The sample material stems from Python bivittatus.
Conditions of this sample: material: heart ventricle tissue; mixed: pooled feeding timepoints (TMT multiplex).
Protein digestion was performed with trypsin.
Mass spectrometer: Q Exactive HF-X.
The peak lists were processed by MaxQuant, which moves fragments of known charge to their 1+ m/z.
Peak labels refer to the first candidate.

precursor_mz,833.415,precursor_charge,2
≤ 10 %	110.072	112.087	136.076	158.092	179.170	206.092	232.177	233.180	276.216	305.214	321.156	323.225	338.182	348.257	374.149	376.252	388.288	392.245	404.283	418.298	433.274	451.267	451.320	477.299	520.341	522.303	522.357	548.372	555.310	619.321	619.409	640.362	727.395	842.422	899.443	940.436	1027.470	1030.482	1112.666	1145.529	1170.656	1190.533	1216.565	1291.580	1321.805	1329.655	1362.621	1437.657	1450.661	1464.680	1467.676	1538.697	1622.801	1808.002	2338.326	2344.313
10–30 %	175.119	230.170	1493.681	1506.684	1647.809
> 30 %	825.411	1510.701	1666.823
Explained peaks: 175.119 [y1], 338.182 [y2], 451.267 [y3], 522.303 [y4], 376.252 [b1], 477.299 [b2], 640.362 [b3], 727.395 [b4], 842.422 [b5], 899.443 [b6], 1030.482 [b7], 158.092 [y1-NH3], 321.156 [y2-NH3], 619.321 [y5-NH3], 348.257 [a1], 374.149 [internal-GMNA], 112.087 [immonium R-NH3], 136.076 [immonium Y], 305.214 [tag ion]
Match: [+304.2071]-ATYSN[+0.9840]GMNAIYR
ID confidence: 99%
Close rivals: nothing close
Modified residues: a TMTpro tag on the N-terminus and deamidation on N5; Formula: C66[13C]7H113N17[15N]2O23S; Calculated mass: 1664.8153 Da; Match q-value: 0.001; Measured neutral mass: 1664.815 Da; Order not shown by the fragments: none